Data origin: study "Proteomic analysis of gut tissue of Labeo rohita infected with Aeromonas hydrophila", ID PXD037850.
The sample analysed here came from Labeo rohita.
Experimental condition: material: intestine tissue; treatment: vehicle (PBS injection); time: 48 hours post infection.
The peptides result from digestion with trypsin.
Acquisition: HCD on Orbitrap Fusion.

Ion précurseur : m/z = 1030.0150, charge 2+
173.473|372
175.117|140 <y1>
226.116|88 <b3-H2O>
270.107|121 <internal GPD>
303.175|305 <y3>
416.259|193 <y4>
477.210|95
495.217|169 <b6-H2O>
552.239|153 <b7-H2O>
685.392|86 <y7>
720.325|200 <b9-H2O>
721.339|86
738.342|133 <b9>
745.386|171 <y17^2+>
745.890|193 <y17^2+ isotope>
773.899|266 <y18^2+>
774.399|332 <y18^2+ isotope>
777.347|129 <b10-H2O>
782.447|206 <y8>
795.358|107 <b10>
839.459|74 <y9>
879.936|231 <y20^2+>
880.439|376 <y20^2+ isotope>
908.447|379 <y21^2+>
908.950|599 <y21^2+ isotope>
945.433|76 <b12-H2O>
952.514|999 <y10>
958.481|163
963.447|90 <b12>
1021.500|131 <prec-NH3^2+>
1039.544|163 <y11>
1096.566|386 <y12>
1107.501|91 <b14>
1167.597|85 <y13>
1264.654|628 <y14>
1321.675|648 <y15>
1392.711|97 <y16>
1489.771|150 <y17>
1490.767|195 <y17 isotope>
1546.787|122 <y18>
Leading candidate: GSVGPDGPAGPAGSP[Oxidation]GPP[Oxidation]GVIGAR (prob. 75%)
Measured neutral mass: 2058.015 Da